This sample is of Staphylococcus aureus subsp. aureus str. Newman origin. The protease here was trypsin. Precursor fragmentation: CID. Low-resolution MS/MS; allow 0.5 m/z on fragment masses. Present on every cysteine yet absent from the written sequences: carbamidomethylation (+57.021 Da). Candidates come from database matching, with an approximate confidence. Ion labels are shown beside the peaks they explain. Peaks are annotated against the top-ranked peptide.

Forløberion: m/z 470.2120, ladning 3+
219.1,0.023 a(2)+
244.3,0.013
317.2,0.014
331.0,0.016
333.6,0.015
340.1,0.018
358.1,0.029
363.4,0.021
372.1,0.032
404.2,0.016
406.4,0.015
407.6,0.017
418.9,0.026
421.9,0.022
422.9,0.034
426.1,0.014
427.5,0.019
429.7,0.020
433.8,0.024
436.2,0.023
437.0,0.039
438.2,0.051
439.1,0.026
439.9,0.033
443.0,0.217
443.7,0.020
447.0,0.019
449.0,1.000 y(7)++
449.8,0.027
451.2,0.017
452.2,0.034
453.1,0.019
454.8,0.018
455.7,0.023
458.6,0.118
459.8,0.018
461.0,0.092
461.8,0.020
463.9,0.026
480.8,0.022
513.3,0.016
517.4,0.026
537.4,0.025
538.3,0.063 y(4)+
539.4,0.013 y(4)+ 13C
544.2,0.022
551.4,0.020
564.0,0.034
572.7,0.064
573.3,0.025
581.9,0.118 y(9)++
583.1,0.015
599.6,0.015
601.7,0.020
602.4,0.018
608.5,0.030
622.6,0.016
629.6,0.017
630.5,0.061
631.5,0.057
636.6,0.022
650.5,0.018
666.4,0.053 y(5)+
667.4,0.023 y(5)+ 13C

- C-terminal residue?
  Residue: lysine (K).

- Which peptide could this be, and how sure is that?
  1. M(+15.99)VEHTEQFM(+15.99)PK 0.99

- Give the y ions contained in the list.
  y4, y5, y7 and y9.

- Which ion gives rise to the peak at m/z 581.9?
  The signal at m/z 581.9 is annotated y(9)++: the last 9 residues (EHTEQFMPK), charge 2+.

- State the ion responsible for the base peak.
  What appears at m/z 449.0 is y(7)++, namely the last 7 residues (TEQFMPK), charge 2+.